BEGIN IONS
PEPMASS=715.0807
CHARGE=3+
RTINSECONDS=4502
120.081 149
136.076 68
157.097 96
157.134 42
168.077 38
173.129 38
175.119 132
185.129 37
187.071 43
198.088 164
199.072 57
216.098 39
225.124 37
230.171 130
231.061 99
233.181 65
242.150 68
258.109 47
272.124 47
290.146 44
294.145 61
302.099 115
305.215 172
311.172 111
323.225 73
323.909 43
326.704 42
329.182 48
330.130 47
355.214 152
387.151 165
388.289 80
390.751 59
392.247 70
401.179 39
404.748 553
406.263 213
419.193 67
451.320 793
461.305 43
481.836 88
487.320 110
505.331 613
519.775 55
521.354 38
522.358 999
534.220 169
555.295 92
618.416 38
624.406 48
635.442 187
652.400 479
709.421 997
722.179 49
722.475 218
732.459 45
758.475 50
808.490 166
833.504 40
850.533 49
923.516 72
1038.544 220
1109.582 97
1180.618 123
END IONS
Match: (tmtpro)-TVFGVDDAALQSLAK(tmtpro) (99%)
Mods: a TMTpro tag on the N-terminus and a TMTpro tag on K15
Molecular formula: C84[13C]14H161N19[15N]4O29
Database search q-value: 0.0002
Residues whose order the peaks leave open: none
Interpreted peaks:
mz,ion
451.320,y1
522.358,y2
635.442,y3
722.475,y4
850.533,y5
406.263,b1
505.331,b2
652.400,b3
709.421,b4
808.490,b5
923.516,b6
1038.544,b7
1109.582,b8
1180.618,b9
618.416,y3-NH3
833.504,y5-NH3
487.320,b2-H2O
624.406,a3
157.097,int GV
157.134,int AL-CO
185.129,int AL
187.071,int DA
198.088,int QS-H2O
216.098,int QS
231.061,int DD
242.150,int LQ
258.109,int DAA
272.124,int GVD
302.099,int DDA
311.172,int LQS-H2O
329.182,int LQS
330.130,int VDD
387.151,int GVDD
419.193,int FGVD
120.081,immonium F
305.215,intact tag

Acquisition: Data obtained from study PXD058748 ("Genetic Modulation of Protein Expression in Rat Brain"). The origin of the sample is Rattus norvegicus. Sample details: material: whole brain. enzyme=trypsin. Acquisition: HCD on Orbitrap Fusion.